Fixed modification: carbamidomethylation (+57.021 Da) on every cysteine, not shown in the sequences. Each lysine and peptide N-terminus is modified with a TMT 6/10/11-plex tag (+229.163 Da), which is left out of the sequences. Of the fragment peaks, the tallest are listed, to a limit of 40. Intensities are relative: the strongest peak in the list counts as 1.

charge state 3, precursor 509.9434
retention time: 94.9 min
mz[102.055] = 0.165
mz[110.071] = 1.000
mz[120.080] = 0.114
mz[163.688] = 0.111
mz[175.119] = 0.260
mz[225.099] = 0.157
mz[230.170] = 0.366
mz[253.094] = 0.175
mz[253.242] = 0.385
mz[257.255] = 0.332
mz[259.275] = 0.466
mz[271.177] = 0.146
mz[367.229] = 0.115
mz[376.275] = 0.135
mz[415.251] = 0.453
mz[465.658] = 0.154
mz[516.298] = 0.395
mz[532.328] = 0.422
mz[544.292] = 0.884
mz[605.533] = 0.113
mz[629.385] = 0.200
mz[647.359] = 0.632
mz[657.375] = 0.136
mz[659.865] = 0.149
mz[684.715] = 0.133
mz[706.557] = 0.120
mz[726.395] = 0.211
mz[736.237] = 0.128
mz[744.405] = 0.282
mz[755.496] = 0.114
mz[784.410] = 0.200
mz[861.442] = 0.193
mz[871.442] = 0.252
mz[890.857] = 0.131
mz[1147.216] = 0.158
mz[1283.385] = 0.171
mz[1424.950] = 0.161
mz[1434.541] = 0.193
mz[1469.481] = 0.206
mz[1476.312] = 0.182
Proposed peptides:
1) GQEISHDLMLR [0.99]
PTMs: only the fixed ones; Chemical formula: C62[13C]4H111N18[15N]O20S; Precursor mass error: +0.4 ppm; Source protein: Multifunctional protein CAD (MGAL_10B027327, A0A8B6FPV1); Taxon: Mytilus galloprovincialis; Residues the ladder does not order: G1-Q2, L8-L10
Ions assigned:
110.07  H immonium
544.29  b3
647.36  y5
415.25  b2
532.33  y4
516.30  a3
230.17  whole tag
744.41  b5
175.12  y1
871.44  y7
726.40  b5-H2O
629.39  a4
784.41  y6
253.09  HD internal
102.06  E immonium
225.10  SH internal
271.18  y2-NH3
657.38  b4

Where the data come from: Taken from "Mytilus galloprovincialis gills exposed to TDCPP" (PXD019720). Sample organism: Mytilus galloprovincialis. Conditions of this sample: run type: fraction series; material: gills; mixed conditions: control, solvent control (acetone) and TDCPP 10 µg/L at 7 and 28 days; extract: high pH reversed-phase peptide fraction; fraction: fraction 3. Proteins were subjected to digestion with trypsin. What were the spectra measured on? LTQ Orbitrap Elite.